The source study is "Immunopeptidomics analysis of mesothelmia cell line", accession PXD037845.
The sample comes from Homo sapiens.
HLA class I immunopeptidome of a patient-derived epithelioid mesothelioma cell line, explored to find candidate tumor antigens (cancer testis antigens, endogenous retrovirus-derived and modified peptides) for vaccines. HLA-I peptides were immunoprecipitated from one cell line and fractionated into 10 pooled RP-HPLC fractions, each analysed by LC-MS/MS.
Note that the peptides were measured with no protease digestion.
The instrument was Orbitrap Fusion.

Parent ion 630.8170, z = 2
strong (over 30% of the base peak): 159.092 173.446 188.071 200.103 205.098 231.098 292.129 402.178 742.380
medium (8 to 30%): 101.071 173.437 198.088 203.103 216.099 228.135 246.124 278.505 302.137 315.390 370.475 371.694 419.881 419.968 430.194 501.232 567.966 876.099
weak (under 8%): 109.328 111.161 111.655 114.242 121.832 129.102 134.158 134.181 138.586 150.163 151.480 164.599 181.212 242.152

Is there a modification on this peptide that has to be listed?
None.

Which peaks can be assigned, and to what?
205.098 [y1] | 292.129 [y2] | 402.178 [y3-H2O] | 200.103 [int AQ] | 231.098 [b2] | 742.380 [b7] | 159.092 [immonium W] | 501.232 [b5] | 203.103 [a2] | 430.194 [b4] | 216.099 [int QS] | 101.071 [immonium Q] | 302.137 [b3] | 228.135 [int VQ] | 198.088 [int QS-H2O] | 242.152 [int QI]

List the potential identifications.
TEAQAQIVQSW
Confidence in the match: 99%
Alternatives: none in contention

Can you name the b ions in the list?
b2, b3, b4, b5 and b7.

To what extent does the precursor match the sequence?
Calculation gives m/z 630.8146, hence an error of +3.8 ppm.